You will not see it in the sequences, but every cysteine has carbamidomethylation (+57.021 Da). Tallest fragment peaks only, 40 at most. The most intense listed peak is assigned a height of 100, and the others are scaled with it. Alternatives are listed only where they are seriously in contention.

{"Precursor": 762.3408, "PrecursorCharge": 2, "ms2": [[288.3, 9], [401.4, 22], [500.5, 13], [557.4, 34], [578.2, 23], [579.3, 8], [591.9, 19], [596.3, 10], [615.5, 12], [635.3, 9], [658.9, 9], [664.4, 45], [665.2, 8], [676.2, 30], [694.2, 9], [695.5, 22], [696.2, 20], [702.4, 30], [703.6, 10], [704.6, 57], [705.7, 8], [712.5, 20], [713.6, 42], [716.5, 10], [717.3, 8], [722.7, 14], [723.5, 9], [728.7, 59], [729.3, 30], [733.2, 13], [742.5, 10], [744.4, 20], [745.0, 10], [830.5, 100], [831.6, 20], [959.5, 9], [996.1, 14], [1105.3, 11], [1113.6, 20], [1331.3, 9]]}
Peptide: ENS[Phospho]PGEGASDVLLR, 0.99
Elemental formula: C59H99N18O27P | Calculated mass: 1522.6665 Da | Intensity explained: 48% | Neutral mass: 1522.667 Da | Order not fixed by the main ion series: E1-S3, P4-G5, G7-A8, L13-R14
Fragment assignments: 288.3 = y2+ +LR; 401.4 = y3+ +L; 500.5 = y4+ +V; 615.5 = y5+ +D; 702.4 = y6+ +S; 830.5 = y8+ +GA; 959.5 = y9+ +E; 1113.6 = y11+ +PG; 557.4 = y11++; 694.2 = b6+; 591.9 = y12-H3PO4++; 596.3 = b6-H3PO4+; 676.2 = b6-H2O+; 733.2 = b7-H2O+; 1105.3 = b11-H2O+; 713.6 = precursor-H3PO4++; 831.6 = y8+ isotope

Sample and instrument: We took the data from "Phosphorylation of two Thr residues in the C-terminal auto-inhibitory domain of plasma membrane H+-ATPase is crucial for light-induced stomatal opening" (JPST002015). organism=Arabidopsis thaliana. Protease: trypsin. Instrument | LTQ Orbitrap. MS2 resolution: low (0.5 m/z tolerance).